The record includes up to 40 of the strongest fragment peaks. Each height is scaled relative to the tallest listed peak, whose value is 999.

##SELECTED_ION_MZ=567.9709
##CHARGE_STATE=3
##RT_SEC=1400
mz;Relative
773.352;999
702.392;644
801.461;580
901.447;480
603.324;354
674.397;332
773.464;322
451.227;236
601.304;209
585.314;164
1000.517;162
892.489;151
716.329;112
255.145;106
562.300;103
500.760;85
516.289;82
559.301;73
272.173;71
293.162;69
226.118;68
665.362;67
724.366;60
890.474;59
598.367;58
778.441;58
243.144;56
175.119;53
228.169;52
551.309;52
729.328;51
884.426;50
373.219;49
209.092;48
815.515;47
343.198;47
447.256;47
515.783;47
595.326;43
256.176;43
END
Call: RVPYSVVKGDNNTPR
Certainty: confident
Chemical formula: C73H120N24O23
Precursor mass error: -2.9 ppm
Intensity explained: 85%
Backbone bonds with an ion: 11 of 14
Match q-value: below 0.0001
Species: Flavobacterium johnsoniae
Precursor neutral mass: 1700.891 Da
Peak annotations: y7 = 773.352 | b6 = 702.392 | b7 = 801.461 | y8 = 901.447 | b5 = 603.324 | a6 = 674.397 | a7 = 773.464 | y8^2 = 451.227 | y5 = 601.304 | b5-18 = 585.314 | y9 = 1000.517 | y6 = 716.329 | y2-17 = 255.145 | parent-17^3 = 562.300 | y9^2 = 500.760 | b4 = 516.289 | y2 = 272.173 | b5-18^2 = 293.162 | y1 = 175.119 | VK internal = 228.169 | b10^2 = 551.309 | y8-17 = 884.426 | y3 = 373.219 | b2 = 256.176

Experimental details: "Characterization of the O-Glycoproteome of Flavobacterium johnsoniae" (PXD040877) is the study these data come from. The sample was obtained from Flavobacterium johnsoniae UW101. Experimental condition: strain: UW101; extract: SDS-PAGE gel bands, trypsin digest. Digestion of the proteins employed trypsin. Spectra from Orbitrap Fusion Lumos.